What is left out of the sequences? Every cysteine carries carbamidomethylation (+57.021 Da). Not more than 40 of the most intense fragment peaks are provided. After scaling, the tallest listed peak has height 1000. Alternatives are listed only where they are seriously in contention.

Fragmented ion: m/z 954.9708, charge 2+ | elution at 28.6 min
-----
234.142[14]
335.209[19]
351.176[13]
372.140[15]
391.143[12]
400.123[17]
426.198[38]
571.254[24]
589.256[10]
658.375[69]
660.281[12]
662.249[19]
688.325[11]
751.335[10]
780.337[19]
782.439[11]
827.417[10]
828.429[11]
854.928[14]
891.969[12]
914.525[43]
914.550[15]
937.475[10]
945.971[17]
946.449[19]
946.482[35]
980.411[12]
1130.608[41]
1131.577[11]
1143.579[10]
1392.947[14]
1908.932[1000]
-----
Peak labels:
y(2) +SK: 234.142
y(6): 658.375
y(9) +AGK: 914.525
y(11) +TD: 1130.608
y(16)++: 854.928
b(4)-H2O: 400.123
b(6)-H2O: 662.249
precursor-H2O++: 945.971
precursor-NH3++: 946.449
precursor: 1908.932
ID: EAGCVYVTDAGKPIVDSK (90%)
Theoretical neutral mass: 1907.9299 Da
Mass error: -1.5 ppm
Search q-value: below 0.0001
Species: Caulobacter vibrioides
Precursor neutral mass: 1907.927 Da
Residues whose order the peaks leave open: E1-A2, G3-V7, T8-D9, A10-K12, P13-D16, S17-K18

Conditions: The analysed material came from Caulobacter vibrioides NA1000. The sample: strain: NA1000; material: whole cells. Digestion was done with trypsin. Which instrument? timsTOF Pro.